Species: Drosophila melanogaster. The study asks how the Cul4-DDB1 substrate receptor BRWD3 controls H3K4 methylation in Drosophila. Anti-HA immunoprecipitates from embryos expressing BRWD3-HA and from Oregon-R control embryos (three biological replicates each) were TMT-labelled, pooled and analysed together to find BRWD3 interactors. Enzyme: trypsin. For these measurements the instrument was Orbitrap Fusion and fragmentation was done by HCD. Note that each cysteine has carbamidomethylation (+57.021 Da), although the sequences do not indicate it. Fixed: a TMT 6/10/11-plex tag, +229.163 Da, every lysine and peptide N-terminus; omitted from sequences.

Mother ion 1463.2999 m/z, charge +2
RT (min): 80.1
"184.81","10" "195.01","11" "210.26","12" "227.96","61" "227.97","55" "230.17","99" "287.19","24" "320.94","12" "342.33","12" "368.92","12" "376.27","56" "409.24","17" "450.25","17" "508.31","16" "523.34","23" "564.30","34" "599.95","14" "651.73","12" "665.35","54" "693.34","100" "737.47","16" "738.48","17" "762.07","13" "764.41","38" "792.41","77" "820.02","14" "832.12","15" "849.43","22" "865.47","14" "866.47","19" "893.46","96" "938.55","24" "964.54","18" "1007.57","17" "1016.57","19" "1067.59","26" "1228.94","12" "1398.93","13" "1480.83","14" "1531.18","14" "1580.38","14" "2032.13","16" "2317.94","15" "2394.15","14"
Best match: GYNEVTPPTLVQTQVEGGSTLFK isolated at M+2 - strong
Formula: C126[13C]8H213N29[15N]2O41 | Theoretical neutral mass: 2922.5744 Da | Explained intensity: 61% | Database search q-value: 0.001 | From protein: Asparagine--tRNA ligase, cytoplasmic (AsnRS, Q9V434) | Protein positions: 274-296 | Organism: Drosophila melanogaster | Measured neutral mass: 2924.585 Da (M+2 peak)
Peak identities:
230.17  intact tag
287.19  b1
376.27  y1
409.24  int PPTL
450.25  b2
508.31  int PPTLV
523.34  y2
564.30  b3
665.35  a4
693.34  b4
737.47  y4
738.48  y4 isotope
764.41  a5
792.41  b5
893.46  b6
938.55  y7
1067.59  y8